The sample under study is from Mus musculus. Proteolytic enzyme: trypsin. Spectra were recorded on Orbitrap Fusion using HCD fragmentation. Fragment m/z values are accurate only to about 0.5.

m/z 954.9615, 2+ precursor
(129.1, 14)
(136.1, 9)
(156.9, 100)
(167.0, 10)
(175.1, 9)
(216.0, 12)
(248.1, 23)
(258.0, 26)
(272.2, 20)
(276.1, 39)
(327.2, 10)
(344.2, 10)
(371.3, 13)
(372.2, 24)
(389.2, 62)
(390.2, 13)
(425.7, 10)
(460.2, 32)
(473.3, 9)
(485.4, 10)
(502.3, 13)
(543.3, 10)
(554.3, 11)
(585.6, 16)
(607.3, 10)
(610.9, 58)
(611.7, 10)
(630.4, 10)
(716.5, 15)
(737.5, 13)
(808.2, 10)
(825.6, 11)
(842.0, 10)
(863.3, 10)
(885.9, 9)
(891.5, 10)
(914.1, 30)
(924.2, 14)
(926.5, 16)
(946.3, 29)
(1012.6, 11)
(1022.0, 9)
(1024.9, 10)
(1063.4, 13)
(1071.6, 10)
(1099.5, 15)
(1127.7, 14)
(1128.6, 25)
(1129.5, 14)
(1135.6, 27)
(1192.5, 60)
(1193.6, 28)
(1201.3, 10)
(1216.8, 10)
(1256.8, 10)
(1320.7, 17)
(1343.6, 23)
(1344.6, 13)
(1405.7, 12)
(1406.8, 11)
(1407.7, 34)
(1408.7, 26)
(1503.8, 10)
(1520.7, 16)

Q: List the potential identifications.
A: QFIISQGPNTSEM(ox)PTSR
ID confidence: almost certain

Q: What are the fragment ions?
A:
175.1,y1
248.1,a2
276.1,b2
371.3,b3-H2O
372.2,b3-NH3
389.2,b3
390.2,b3 M+1
460.2,y4
485.4,b4-NH3
502.3,b4
607.3,y5
1135.6,y10
1192.5,y11
1193.6,y11 M+1
1320.7,y12
1407.7,y13
1408.7,y13 M+1
1520.7,y14

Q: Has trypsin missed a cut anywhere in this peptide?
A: No missed sites.

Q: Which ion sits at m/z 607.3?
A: At m/z 607.3: y5, corresponding to the last 5 residues (MPTSR), charge 1+.